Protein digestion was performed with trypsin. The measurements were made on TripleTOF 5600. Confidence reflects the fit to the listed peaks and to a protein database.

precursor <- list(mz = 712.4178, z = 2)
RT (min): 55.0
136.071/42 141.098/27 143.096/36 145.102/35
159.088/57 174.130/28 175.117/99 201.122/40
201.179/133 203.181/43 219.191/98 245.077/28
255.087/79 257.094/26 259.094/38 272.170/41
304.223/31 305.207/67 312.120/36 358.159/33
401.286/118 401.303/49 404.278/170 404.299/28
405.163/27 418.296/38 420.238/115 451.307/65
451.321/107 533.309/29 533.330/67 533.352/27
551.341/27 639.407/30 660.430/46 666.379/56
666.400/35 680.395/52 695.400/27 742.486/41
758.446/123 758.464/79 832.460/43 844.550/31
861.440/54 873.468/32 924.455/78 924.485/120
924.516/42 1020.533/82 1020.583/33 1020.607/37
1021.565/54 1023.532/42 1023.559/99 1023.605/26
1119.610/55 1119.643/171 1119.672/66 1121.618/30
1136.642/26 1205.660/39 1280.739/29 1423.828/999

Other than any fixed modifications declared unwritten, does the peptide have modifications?
Yes, it has an iTRAQ 8-plex tag on the N-terminus.

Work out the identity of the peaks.
175.117	y1
401.286	y3
758.446	y6
873.468	y7
1020.533	y8
404.278	b1
551.341	b2
666.379	b3
1023.532	b6
533.330	b2-H2O

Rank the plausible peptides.
[+304.2054]-VFDLEDLLR
How sure: 99%

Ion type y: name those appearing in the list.
y1, y3, y6, y7 and y8.

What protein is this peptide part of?
Protein kinase domain-containing protein (Ahy_A05g022774, A0A445D1G3), residues 343 to 351; the same sequence is also encoded elsewhere (other genes: 1).